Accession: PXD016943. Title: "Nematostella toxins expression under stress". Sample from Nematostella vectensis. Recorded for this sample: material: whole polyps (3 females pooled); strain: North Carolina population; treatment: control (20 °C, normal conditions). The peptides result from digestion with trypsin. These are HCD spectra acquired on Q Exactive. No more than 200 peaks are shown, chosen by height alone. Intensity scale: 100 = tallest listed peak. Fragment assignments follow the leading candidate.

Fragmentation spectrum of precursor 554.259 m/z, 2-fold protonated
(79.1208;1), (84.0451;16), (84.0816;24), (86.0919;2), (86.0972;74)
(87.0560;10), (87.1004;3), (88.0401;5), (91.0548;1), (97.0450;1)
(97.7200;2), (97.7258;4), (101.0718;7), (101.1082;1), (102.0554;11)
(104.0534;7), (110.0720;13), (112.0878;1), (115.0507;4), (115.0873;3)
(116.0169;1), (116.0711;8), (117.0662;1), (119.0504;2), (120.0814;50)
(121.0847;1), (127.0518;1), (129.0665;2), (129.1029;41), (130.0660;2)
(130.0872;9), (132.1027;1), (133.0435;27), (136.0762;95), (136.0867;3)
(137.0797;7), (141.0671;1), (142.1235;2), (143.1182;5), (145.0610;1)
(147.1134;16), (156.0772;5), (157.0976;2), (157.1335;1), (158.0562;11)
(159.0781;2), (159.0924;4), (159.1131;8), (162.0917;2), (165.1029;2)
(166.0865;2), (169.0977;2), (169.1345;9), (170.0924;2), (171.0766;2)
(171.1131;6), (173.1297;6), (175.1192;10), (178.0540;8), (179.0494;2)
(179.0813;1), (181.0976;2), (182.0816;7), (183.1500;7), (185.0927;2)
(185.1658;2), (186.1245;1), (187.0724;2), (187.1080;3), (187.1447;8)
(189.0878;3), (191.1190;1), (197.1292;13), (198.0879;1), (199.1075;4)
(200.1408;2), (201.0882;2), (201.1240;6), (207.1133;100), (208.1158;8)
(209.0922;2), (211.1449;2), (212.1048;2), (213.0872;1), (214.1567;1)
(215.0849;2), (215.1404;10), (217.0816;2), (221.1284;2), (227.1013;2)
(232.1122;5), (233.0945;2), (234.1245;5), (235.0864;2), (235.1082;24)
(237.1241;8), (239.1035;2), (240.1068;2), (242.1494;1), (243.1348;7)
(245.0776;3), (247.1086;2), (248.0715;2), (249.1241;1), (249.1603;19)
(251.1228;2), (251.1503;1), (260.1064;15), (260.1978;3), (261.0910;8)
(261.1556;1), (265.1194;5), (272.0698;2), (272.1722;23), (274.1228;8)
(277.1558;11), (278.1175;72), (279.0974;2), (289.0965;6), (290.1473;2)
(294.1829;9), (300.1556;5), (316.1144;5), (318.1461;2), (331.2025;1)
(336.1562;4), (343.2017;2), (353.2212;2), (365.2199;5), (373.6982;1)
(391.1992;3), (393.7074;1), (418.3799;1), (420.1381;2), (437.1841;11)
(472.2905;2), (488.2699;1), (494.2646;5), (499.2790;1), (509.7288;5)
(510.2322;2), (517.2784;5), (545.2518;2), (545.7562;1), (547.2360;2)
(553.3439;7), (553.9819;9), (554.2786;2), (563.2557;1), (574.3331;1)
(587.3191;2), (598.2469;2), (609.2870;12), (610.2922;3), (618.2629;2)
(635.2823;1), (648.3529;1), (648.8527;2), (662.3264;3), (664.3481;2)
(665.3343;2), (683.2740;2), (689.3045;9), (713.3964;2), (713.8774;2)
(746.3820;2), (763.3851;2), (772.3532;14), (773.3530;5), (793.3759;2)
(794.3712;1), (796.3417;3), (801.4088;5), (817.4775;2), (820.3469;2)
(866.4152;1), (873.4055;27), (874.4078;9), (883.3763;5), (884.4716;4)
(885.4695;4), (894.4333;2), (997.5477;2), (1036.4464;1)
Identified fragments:
84.0451	immonium E-H2O
84.0816	immonium K-NH3
88.0401	immonium D
101.1082	immonium K
102.0554	immonium E
120.0814	immonium F
121.0847	immonium F iso1
129.1029	y1-H2O
130.0872	y1-NH3
136.0762	immonium Y
137.0797	immonium Y iso1
147.1134	y1
207.1133	a2
208.1158	a2 iso1
235.1082	b2
277.1558	y2-NH3
294.1829	y2
316.1144	internal DEA
318.1461	b3-H2O
336.1562	b3
365.2199	y3
494.2646	y4
509.7288	y8-H2O^2
510.2322	y8-H2O^2 iso1
545.2518	precursor-H2O^2
545.7562	precursor-H2O^2 iso1
609.2870	y5
610.2922	y5 iso1
772.3532	y6
773.3530	y6 iso1
873.4055	y7
874.4078	y7 iso1
ID: AYTYDEAFK, firm
Molecular formula: C52H70N10O17; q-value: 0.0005; From protein: Acyl-CoA synthetase short-chain family member 3, mitochondrial (NEMVEDRAFT_v1g158601, A7RH51); Residues: 54-62; Organism: Nematostella vectensis; Residues the ladder does not order: A1-Y2